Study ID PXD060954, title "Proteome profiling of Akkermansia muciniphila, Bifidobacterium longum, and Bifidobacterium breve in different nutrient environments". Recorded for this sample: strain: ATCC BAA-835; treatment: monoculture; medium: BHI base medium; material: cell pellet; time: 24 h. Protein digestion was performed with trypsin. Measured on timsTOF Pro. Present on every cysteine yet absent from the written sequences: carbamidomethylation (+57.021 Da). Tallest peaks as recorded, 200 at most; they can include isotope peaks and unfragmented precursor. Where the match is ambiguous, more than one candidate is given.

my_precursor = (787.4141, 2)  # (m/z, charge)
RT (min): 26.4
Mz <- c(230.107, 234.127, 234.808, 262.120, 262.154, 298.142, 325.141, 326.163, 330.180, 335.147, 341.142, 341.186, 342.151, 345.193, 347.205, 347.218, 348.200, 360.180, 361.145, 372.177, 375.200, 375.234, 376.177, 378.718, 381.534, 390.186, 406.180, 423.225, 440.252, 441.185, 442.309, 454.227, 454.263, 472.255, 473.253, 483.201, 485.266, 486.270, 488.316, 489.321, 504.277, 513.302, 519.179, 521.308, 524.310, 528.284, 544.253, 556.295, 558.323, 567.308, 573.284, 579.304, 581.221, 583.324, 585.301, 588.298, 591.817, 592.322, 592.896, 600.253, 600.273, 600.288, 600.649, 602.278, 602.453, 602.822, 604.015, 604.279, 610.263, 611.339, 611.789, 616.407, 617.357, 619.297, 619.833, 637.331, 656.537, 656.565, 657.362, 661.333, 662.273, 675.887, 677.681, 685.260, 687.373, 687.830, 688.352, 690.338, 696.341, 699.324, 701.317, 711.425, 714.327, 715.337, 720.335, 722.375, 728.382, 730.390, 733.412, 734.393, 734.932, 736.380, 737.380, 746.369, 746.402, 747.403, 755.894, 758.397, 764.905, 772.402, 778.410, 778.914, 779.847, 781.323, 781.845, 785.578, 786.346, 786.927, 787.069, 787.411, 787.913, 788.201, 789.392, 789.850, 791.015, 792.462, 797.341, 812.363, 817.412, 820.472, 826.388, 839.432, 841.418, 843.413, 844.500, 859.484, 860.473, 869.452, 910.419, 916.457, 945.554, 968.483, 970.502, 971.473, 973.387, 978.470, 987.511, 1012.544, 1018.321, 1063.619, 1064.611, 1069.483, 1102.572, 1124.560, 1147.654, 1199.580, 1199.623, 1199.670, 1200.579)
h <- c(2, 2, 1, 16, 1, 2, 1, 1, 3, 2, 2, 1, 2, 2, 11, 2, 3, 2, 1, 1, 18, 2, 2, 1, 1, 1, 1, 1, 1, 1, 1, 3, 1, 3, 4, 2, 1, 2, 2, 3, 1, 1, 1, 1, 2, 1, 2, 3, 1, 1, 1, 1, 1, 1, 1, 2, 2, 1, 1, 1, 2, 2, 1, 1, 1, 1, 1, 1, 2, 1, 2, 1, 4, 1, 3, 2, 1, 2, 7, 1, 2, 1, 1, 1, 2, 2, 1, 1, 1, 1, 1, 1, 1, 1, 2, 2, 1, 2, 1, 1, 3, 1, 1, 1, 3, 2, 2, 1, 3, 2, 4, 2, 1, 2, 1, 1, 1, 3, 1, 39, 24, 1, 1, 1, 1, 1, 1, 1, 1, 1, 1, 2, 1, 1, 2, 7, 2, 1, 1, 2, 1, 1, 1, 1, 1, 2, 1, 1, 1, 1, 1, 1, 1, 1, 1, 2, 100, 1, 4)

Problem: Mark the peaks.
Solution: 262.12 = b(3); 262.15 = y(2); 341.14 = int PDQ; 347.21 = a(4); 372.18 = int LEE; 375.20 = b(4); 375.23 = y(3); 454.23 = int LPDQ; 472.26 = b(5); 485.27 = y(8)-18(2+); 488.32 = y(4); 617.36 = y(5); 730.39 = y(12)(2+); 746.40 = y(6); 747.40 = y(6) 13C; 778.41 = precursor-18(2+); 778.91 = precursor-18(2+) 13C; 787.41 = precursor(2+); 787.91 = precursor(2+) 13C; 859.48 = y(7); 1069.48 = b(10)-17; 1102.57 = y(9); 1199.58 = b(11); 1199.62 = y(10)

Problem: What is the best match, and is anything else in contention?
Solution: GGFLPDQLEELLSR
Reliability: 99%
Competing matches: none

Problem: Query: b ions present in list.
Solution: b3, b4, b5 and b11.

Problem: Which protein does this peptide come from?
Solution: Alanine racemase (Amuc_2011, B2UP50), residues 138 to 151.

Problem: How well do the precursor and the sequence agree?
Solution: Theory gives m/z 787.4147; the error is then -0.7 ppm.

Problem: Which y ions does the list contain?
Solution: y2, y3, y4, y5, y6, y7, y9, y10 and y12.